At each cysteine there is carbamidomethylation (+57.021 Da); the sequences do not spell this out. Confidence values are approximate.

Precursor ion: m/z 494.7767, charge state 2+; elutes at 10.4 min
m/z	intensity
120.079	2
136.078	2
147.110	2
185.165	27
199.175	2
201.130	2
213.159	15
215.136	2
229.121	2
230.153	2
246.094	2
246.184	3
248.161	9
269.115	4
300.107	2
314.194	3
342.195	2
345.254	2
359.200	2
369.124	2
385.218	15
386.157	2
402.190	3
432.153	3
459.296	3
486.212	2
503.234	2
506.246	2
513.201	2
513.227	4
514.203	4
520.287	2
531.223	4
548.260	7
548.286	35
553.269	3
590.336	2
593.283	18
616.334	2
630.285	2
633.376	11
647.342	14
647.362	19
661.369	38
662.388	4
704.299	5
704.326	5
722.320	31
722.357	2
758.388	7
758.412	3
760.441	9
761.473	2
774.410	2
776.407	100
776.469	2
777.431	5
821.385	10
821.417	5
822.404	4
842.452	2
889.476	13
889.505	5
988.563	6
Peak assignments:
- y2+ +VK, 246.184
- y3+ +V, 345.254
- y4+ +N, 459.296
- y4++, 230.153
- y5+ +M, 590.336
- y6+ +G, 647.362
- y7+ +E, 776.407
- b2+ +VI, 213.159
- b8+, 842.452
- y7-H2O+, 758.388
- a2+, 185.165
- precursor+, 988.563
Match: VIEGMNVVK
ID confidence: 0.99
Alternative assignments: -
PTMs: none; Calculated monoisotopic mass: 987.5423 Da; Mass error: -3.5 ppm; Matched intensity: 37%; Neutral mass: 987.539 Da

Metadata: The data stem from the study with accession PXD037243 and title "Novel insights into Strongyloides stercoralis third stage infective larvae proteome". Species of origin: Strongyloides stercoralis. Sample conditions: material: infective third-stage larvae (iL3); time: 3 days agar plate culture; extract: RapiGest SF in TEAB lysate, tryptic digest. Digestion: trypsin. Data were collected on TripleTOF 5600.